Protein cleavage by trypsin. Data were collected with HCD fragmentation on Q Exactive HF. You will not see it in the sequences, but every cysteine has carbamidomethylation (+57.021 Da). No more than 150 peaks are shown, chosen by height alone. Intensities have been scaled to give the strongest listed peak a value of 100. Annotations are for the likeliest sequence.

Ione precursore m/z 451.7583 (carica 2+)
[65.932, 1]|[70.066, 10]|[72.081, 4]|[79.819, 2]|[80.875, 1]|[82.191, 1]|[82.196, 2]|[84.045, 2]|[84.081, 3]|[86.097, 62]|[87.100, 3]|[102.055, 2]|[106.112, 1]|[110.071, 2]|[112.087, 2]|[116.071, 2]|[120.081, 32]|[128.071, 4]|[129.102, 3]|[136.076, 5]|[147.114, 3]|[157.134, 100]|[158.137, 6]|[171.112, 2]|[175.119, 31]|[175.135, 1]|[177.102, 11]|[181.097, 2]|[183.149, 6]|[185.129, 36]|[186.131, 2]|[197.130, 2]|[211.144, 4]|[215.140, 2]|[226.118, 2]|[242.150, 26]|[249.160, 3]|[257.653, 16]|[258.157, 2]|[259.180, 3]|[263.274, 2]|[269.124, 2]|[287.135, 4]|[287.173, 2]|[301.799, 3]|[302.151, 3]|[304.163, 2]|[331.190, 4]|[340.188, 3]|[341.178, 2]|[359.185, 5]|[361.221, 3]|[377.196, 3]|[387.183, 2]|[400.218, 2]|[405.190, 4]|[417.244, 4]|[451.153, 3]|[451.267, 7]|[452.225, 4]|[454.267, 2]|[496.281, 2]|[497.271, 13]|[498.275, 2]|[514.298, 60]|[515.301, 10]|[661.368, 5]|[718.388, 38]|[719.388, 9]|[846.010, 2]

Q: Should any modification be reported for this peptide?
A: No modifications to list.

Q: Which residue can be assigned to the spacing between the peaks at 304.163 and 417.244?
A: Peak-to-peak difference 113.081; matches leucine or isoleucine (L/I), residue mass 113.084.

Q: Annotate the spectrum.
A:
y1	175.119
y2	304.163
y3	417.244
y4	514.298
y4++	257.653
y5	661.368
y5++	331.190
y6	718.388
b2	185.129
b3	242.150
y2-NH3	287.135
y3-NH3	400.218
y4-NH3	497.271
a2	157.134
LG internal	171.112
PL-CO internal	183.149
PL internal	211.144
GFP internal	302.151
PLE internal	340.188
imm. P	70.066
imm. E-H2O	84.045
imm. L/I	86.097
imm. E	102.055
imm. R-NH3	112.087
imm. F	120.081
imm. L/I M+1	87.100
a2 M+1	158.137
b2 M+1	186.131
y4++ M+1	258.157
y4-NH3 M+1	498.275
y4 M+1	515.301
y6 M+1	719.388

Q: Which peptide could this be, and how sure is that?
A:
1) ALGFPLER: 0.99